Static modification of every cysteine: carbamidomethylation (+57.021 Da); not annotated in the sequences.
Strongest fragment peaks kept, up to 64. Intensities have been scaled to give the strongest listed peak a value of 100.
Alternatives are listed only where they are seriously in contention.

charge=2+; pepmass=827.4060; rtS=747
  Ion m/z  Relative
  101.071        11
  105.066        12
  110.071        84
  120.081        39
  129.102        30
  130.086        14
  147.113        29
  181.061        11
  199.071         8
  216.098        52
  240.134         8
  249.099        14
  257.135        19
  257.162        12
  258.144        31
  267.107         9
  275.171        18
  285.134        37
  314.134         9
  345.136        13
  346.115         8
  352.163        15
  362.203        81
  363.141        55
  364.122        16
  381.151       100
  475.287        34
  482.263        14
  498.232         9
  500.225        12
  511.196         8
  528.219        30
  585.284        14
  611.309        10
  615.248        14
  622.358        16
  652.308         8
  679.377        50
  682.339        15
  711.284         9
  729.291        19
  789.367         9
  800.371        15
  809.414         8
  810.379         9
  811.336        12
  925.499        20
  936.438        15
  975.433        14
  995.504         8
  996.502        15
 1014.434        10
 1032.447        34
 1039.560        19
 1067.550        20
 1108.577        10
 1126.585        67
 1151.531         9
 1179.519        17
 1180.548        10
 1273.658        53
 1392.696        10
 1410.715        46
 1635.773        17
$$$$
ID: NEHFSNVFGFLSQK (high)
Elemental formula: C76H108N20O22
Calculated mass: 1652.7947 Da
Precursor error: +1.7 ppm
Bonds covered: 11 of 13
Measured neutral mass: 1652.797 Da
Fragment annotation:
* 147.113 = y1
* 275.171 = y2
* 362.203 = y3
* 475.287 = y4
* 622.358 = y5
* 679.377 = y6
* 1039.560 = y9
* 1126.585 = y10
* 1273.658 = y11
* 1410.715 = y12
* 381.151 = b3
* 528.219 = b4
* 615.248 = b5
* 729.291 = b6
* 975.433 = b8
* 1032.447 = b9
* 1179.519 = b10
* 129.102 = y1-H2O
* 130.086 = y1-NH3
* 257.162 = y2-H2O
* 258.144 = y2-NH3
* 809.414 = y7-NH3
* 1108.577 = y10-H2O
* 1392.696 = y12-H2O
* 363.141 = b3-H2O
* 364.122 = b3-NH3
* 511.196 = b4-NH3
* 711.284 = b6-H2O
* 811.336 = b7-NH3
* 1014.434 = b9-H2O
* 216.098 = a2
* 500.225 = a4
* 1151.531 = a10
* 249.099 = EH-H2O internal
* 267.107 = EH internal
* 285.134 = HF internal
* 352.163 = FGF internal
* 101.071 = Q immonium
* 110.071 = H immonium
* 120.081 = F immonium

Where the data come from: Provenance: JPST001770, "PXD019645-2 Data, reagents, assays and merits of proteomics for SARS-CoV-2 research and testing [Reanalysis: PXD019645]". The proteins were cleaved with trypsin. The mass spectrometer was Orbitrap Fusion Lumos.